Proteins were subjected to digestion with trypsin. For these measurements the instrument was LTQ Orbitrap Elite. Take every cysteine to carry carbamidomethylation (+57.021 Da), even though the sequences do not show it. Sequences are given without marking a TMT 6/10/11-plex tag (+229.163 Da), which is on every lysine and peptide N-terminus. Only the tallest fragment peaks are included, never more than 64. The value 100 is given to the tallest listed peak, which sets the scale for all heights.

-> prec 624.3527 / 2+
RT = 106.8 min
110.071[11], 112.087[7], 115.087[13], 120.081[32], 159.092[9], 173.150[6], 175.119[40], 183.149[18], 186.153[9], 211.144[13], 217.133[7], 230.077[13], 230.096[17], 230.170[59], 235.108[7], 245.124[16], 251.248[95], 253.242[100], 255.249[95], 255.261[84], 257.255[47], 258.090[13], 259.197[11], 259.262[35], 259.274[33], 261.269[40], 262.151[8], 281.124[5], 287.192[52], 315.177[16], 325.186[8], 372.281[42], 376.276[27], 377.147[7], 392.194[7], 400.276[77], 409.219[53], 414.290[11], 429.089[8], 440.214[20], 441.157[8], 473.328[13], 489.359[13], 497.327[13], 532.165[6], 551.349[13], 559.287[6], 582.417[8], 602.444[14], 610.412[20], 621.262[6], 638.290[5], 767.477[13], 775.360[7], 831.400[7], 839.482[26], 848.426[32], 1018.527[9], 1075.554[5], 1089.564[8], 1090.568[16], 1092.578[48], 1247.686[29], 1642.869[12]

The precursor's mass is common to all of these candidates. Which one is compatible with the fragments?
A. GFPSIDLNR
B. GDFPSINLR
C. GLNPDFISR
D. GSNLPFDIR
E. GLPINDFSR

Select E (GLPINDFSR). The number of matched b and y ions is 2 for A, 2 for B, 5 for C, 2 for D and 10 for E.

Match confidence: 0.99
Peak assignments:
| m/z | ion |
|---|---|
| 112.09 | imm. R-NH3 |
| 120.08 | imm. F |
| 175.12 | y1 |
| 230.17 | whole tag |
| 245.12 | y2-NH3 |
| 259.20 | a1 |
| 262.15 | y2 |
| 287.19 | b1 |
| 325.19 | internal PIN |
| 372.28 | a2 |
| 377.15 | internal NDF |
| 392.19 | y3-NH3 |
| 400.28 | b2 |
| 409.22 | y3 |
| 440.21 | internal PIND |
| 497.33 | b3 |
| 582.42 | a4 |
| 610.41 | b4 |
| 621.26 | y5-NH3 |
| 638.29 | y5 |
| 831.40 | y7-NH3 |
| 839.48 | b6 |
| 848.43 | y7 |